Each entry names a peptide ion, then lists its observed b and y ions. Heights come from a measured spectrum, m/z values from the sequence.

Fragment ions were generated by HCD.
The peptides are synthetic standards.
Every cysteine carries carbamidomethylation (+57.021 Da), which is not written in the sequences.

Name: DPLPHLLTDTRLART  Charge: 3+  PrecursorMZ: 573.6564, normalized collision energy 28
213.087 120 b2
308.698 30 y5(2+)
326.171 80 b3
359.222 729 y6(2+)
467.259 10 y8(2+)
523.801 50 y9(2+)
580.343 100 y10(2+)
648.873 90 y11(2+)
697.399 999 y12(2+)
717.437 20 y6
753.941 60 y13(2+)
887.499 30 b8
1002.525 50 b9

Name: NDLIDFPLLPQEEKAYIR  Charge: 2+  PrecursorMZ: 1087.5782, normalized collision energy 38
175.119 120 y1
230.077 649 b2
288.203 30 y2
343.161 819 b3
451.266 50 y3
456.245 50 b4
522.303 80 y4
567.301 90 y9(2+)
571.272 60 b5
623.843 30 y10(2+)
650.398 170 y5
718.341 30 b6
779.441 160 y6
908.484 70 y7
1036.542 40 y8
1133.595 999 y9
1246.679 130 y10
1359.763 100 y11
1456.816 669 y12
1603.884 150 y13
1718.911 140 y14
1831.995 20 y15

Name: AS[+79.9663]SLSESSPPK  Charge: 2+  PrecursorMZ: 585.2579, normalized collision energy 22
147.113 60 y1
239.043 130 b2
244.166 100 y2
326.075 30 b3
341.218 539 y3
422.724 50 y8(2+)
428.250 120 y4
439.159 120 b4
466.240 50 y9(2+)
515.282 260 y5
644.325 290 y6
731.357 999 y7
844.441 170 y8
931.473 250 y9

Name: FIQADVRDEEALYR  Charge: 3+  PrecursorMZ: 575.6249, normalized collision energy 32
175.119 50 y1
261.160 60 b2
338.182 10 y2
389.218 20 b3
451.266 20 y3
522.303 50 y4
526.262 30 y8(2+)
575.796 659 y9(2+)
633.310 80 y10(2+)
651.346 20 y5
668.828 250 y11(2+)
732.857 999 y12(2+)
780.389 30 y6
789.400 130 y13(2+)
895.416 30 y7

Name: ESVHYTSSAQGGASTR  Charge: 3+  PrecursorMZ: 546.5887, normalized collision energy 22
274.643 40 y6(2+)
276.167 20 y2
338.672 210 y7(2+)
363.199 100 y3
374.191 50 y8(2+)
417.707 20 y9(2+)
434.236 70 y4
446.196 40 b8(2+)
453.209 20 b4
481.714 130 b9(2+)
491.257 250 y5
545.744 320 b10(2+)
548.279 999 y6
574.254 130 b11(2+)
602.765 40 b12(2+)
616.273 20 b5
638.284 20 b13(2+)
676.337 210 y7
717.320 30 b6
747.374 20 y8
804.352 40 b7
891.384 70 b8
962.421 120 b9
1090.480 20 b10

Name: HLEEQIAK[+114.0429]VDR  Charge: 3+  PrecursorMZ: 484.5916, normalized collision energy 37
175.119 539 y1
251.150 639 b2
290.146 170 y2
351.698 40 y5(2+)
380.193 220 b3
389.214 539 y3
509.235 440 b4
631.352 629 y4
637.294 759 b5
702.389 999 y5
750.378 150 b6
815.473 200 y6
821.415 40 b7

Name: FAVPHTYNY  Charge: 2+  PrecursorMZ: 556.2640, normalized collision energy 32
182.081 310 y1
219.113 999 b2
296.124 110 y2
318.181 40 b3
327.174 10 b6(2+)
415.234 10 b4
552.293 40 b5
560.235 40 y4
653.341 40 b6
697.294 190 y5
794.347 609 y6
816.404 40 b7
893.415 190 y7
930.447 80 b8
964.452 70 y8

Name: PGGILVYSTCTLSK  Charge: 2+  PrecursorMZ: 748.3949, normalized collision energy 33
147.113 110 y1
155.081 200 b2
212.103 779 b3
234.145 190 y2
325.187 999 b4
347.229 80 y3
438.271 619 b5
448.277 100 y4
537.340 240 b6
608.307 110 y5
700.403 60 b7
709.355 140 y6
796.387 340 y7
959.450 849 y8
1058.519 559 y9
1171.603 460 y10
1284.687 40 y11
1341.708 60 y12
1398.730 90 y13

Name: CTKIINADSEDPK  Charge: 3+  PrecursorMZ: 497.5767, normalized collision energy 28
147.113 70 y1
244.166 999 y2
262.086 50 b2
359.193 10 y3
365.699 60 b6(2+)
390.181 60 b3
401.218 50 b7(2+)
458.731 80 b8(2+)
502.247 40 b9(2+)
503.265 180 b4
566.769 10 b10(2+)
575.267 300 y5
616.349 140 b5
624.282 30 b11(2+)
665.846 20 y12(2+)
690.294 320 y6
730.392 80 b6
761.331 180 y7
801.429 60 b7
875.374 90 y8
916.456 60 b8

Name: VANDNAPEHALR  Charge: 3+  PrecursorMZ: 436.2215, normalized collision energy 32
171.113 190 b2
175.119 160 y1
248.653 40 y4(2+)
288.203 60 y2
359.240 140 y3
361.701 300 y6(2+)
397.219 90 y7(2+)
454.241 40 y8(2+)
474.712 30 b9(2+)
496.299 230 y4
511.754 60 y9(2+)
568.776 40 y10(2+)
604.294 60 y11(2+)
625.342 110 y5
722.394 999 y6
793.432 190 y7
907.474 110 y8
948.417 10 b9
1022.501 70 y9

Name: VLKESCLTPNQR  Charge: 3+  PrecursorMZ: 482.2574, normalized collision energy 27
175.119 20 y1
213.160 60 b2
257.640 190 y4(2+)
303.178 10 y2
308.164 40 y5(2+)
359.184 40 b6(2+)
415.726 20 b7(2+)
417.220 50 y3
466.250 90 b8(2+)
514.273 999 y4
615.321 160 y5
616.806 110 y10(2+)
673.348 60 y11(2+)
717.360 100 b6
728.405 40 y6
830.444 60 b7
931.492 10 b8

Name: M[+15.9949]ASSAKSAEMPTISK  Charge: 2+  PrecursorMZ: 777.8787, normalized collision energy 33
147.113 380 y1
219.080 679 b2
234.145 999 y2
306.112 180 b3
347.229 270 y3
393.144 70 b4
440.197 60 b9(2+)
448.277 90 y4
464.181 150 b5
505.718 90 b10(2+)
545.329 789 y5
554.244 60 b11(2+)
592.276 60 b6
604.768 50 b12(2+)
625.326 50 y12(2+)
668.842 170 y13(2+)
676.370 270 y6
679.308 80 b7
704.361 70 y14(2+)
750.345 40 b8
805.412 140 y7
876.450 160 y8
879.388 140 b9
963.482 559 y9
1010.428 380 b10
1091.577 290 y10
1162.614 110 y11
1208.529 70 b12
1249.646 130 y12
1321.613 60 b13
1336.678 130 y13

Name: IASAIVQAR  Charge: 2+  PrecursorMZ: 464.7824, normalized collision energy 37
175.119 280 y1
185.128 420 b2
246.156 80 y2
272.160 250 b3
293.687 20 y5(2+)
343.198 70 b4
374.215 230 y3
473.283 639 y4
586.367 420 y5
657.404 240 y6
744.436 999 y7
815.473 490 y8